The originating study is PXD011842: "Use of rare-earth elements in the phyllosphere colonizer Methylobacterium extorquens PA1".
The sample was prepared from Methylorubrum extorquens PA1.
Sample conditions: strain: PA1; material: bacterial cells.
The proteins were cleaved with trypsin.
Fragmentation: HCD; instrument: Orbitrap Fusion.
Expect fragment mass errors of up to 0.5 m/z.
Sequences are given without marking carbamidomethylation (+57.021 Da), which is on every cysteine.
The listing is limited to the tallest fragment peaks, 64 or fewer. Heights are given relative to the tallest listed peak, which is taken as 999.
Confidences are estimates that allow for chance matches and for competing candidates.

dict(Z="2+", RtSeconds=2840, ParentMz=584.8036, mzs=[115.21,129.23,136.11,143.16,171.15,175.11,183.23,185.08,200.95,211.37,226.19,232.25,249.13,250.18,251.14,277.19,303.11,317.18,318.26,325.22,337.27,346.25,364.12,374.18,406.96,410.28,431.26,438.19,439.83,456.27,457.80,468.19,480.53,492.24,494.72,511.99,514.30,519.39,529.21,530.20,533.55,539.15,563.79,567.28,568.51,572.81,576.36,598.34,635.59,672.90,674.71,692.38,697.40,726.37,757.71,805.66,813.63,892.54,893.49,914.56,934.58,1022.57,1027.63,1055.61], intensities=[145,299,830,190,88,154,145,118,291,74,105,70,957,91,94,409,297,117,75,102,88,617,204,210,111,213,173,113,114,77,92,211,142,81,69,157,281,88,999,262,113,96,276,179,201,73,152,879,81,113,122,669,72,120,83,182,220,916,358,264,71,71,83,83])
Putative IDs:
#1 IYSLYPEQR (0.99)
PTMs: none
Chemical formula: C54H81N13O16
Calculated mass: 1167.5924 Da
Error: +0.2 ppm
Matched intensity: 48%
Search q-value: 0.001
Source protein: Phosphate ABC transporter ATP-binding protein (pstB, A0A1S1P803)
Protein's organism: Methylorubrum extorquens
Measured neutral mass: 1167.593 Da
Marked peaks: 175.11 = y1, 303.11 = y2, 529.21 = y4, 692.38 = y5, 805.66 = y6, 892.54 = y7, 1055.61 = y8, 277.19 = b2, 364.12 = b3, 346.25 = b3-H2O, 249.13 = a2, 136.11 = imm. Y, 530.20 = y4 M+1, 893.49 = y7 M+1